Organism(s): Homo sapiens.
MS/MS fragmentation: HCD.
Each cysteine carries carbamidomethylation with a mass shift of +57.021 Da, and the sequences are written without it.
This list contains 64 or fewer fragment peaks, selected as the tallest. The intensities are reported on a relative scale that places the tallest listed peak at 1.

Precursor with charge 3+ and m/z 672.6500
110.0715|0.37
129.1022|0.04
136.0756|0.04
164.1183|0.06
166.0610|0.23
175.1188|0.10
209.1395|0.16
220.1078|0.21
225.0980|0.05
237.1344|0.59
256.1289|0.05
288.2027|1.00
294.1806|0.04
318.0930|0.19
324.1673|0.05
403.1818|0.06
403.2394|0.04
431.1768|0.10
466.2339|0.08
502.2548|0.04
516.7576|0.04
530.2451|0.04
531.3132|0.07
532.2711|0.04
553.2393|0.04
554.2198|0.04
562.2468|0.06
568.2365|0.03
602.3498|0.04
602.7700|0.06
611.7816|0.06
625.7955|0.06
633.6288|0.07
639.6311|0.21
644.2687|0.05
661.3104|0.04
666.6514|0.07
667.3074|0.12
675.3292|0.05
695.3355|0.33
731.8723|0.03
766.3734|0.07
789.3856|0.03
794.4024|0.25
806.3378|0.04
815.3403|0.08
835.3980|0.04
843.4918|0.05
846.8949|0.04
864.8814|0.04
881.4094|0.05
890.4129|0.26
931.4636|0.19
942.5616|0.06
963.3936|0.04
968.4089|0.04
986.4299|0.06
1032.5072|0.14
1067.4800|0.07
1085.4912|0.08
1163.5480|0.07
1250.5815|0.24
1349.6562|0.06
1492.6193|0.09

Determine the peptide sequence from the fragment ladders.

Neutral mass 2014.928 Da (precursor m/z 672.6500, 3+).

Take water plus a proton (19.018) as the start and read the y series from the C-terminus:
y1 175.1188: +156.1010 = R
y2 288.2027: +113.0839 = L/I
y4 532.2711: +244.0684 = perhaps D + E, or M(+15.99) + P (order unknown)
y5 695.3355: +163.0644 = Y
y6 794.4024: +99.0669 = V
y7 931.4636: +137.0612 = H
y8 1032.5072: +101.0436 = T
y9 1163.5480: +131.0408 = M
y10 1250.5815: +87.0335 = S
y11 1349.6562: +99.0747 = V
Final y -> MH+: 666.28 = residues left unassigned

Start at 1.007 (a proton) and follow the b series from the N-terminus:
b2 237.1344: +236.1271 = perhaps H + V (order unknown)
b3 324.1673: +87.0329 = S
b5 554.2198: +230.0525 = tentatively D + D
b6 667.3074: +113.0876 = L/I
b7 766.3734: +99.0660 = V
b? 1085.4912: +319.1178 = residues left unassigned

From these steps alone: {236.1271}S{230.0525}LVSMTHVY{244.0684}LR. Leu and Ile weigh the same, so both are written L.

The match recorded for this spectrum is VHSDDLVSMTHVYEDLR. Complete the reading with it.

VH accounts for the 236.1271 gap (calc. 236.127).
DD accounts for the 230.0525 gap (calc. 230.054).
ED accounts for the 244.0684 gap (calc. 244.070).
The peptide's calculated mass is 2014.942 Da.

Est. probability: 90%
What each peak is: 288.2027 y2+, 237.1344 b2+, 110.0715 imm(H), 695.3355 y5+, 890.4129 y15++, 794.4024 y6+, 1250.5815 y10+, 639.6311 y16+++, 931.4636 y7+, 318.0930 internal SDD, 209.1395 a2+, 1032.5072 y8+, 667.3074 b6+, 431.1768 internal SDDL, 175.1188 y1+, 1085.4912 b10+, 466.2339 y7++, 1163.5480 y9+, 666.6514 p-H2O+++, 1067.4800 b10-H2O+, 766.3734 b7+, 1349.6562 y11+, 602.7700 b11-H2O++, 625.7955 y10++, 611.7816 b11++, 675.3292 y11++, 324.1673 b3+, 881.4094 y15-H2O++, 225.0980 internal HS, 661.3104 b12++, 864.8814 b15++, 136.0756 imm(Y), 554.2198 b5+, 835.3980 b8-H2O+, 516.7576 y8++, 846.8949 y14++, 532.2711 y4+, 731.8723 y12++, 789.3856 y13++